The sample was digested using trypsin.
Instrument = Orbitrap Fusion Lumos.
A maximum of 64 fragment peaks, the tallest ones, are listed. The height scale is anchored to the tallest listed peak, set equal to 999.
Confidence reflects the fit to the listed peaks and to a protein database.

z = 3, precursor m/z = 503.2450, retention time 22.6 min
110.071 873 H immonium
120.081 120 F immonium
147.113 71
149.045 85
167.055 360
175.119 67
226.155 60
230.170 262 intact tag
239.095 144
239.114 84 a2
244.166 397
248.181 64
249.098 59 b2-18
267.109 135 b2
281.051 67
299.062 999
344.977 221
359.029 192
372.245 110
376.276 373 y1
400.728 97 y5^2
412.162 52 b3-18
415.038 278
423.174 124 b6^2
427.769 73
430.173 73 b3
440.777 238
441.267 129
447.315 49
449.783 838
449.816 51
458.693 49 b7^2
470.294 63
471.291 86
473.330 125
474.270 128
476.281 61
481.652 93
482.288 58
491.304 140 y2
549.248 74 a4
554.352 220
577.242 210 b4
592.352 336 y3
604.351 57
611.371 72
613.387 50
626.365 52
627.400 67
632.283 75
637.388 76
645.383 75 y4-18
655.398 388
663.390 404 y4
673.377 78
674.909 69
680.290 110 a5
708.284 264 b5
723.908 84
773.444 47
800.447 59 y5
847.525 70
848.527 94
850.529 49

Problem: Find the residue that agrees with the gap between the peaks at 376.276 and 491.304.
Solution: Difference 115.028, in line with aspartate (D) (residue mass 115.027).

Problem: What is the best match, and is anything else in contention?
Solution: HEYFMHATDK[TMT6plex] (almost certain)

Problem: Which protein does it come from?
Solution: Dystroglycan 1 (DAG1, A0ABI7ZVM0), residues 570 to 579.